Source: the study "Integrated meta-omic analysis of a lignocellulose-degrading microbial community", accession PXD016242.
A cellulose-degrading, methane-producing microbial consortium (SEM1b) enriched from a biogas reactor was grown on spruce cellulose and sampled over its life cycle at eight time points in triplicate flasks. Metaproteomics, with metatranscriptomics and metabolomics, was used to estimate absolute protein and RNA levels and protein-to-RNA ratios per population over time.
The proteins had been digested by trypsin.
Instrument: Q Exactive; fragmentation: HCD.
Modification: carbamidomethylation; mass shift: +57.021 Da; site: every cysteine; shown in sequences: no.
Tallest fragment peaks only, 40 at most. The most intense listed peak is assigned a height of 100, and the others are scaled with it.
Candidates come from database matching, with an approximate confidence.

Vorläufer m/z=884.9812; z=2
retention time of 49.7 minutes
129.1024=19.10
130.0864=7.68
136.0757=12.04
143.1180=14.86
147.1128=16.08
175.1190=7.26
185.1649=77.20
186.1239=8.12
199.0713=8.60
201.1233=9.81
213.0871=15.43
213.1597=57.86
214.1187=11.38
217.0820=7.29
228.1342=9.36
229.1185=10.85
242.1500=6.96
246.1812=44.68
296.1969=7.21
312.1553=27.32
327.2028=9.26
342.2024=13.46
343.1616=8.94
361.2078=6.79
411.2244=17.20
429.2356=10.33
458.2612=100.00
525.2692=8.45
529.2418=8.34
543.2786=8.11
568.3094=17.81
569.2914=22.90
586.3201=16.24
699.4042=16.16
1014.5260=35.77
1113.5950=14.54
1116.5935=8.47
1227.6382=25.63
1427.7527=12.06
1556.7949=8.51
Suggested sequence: LVESLNVEWIQPDVK [confident, 99%]
Calculated monoisotopic mass: 1767.9407 Da; Precursor error: +4.0 ppm; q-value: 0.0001; Protein match: Adenylosuccinate synthetase (purA, B5Y8A7); Neutral mass: 1767.948 Da; Residues the ladder does not order: L1-V2, E8-W9
Assigned peaks:
129.1024=19.10 y_1-H2O
130.0864=7.68 y_1-NH3
136.0757=12.04 none
143.1180=14.86 none
147.1128=16.08 y_1
175.1190=7.26 none
185.1649=77.20 a_2
186.1239=8.12 int(NV-CO)
199.0713=8.60 int(ES-H2O)
201.1233=9.81 int(SL)
213.0871=15.43 int(PD)
213.1597=57.86 b_2
214.1187=11.38 int(NV)
217.0820=7.29 int(ES)
228.1342=9.36 int(LN)
229.1185=10.85 int(VE)
242.1500=6.96 int(IQ)
246.1812=44.68 y_2
296.1969=7.21 none
312.1553=27.32 int(PDV)
327.2028=9.26 int(LNV)
342.2024=13.46 b_3
343.1616=8.94 int(NVE)
361.2078=6.79 y_3
411.2244=17.20 b_4-H2O
429.2356=10.33 b_4
458.2612=100.00 y_4
525.2692=8.45 none
529.2418=8.34 int(NVEW)
543.2786=8.11 none
568.3094=17.81 y_5-H2O
569.2914=22.90 y_5-NH3
586.3201=16.24 y_5
699.4042=16.16 y_6
1014.5260=35.77 y_8
1113.5950=14.54 y_9
1116.5935=8.47 none
1227.6382=25.63 y_10
1427.7527=12.06 y_12
1556.7949=8.51 y_13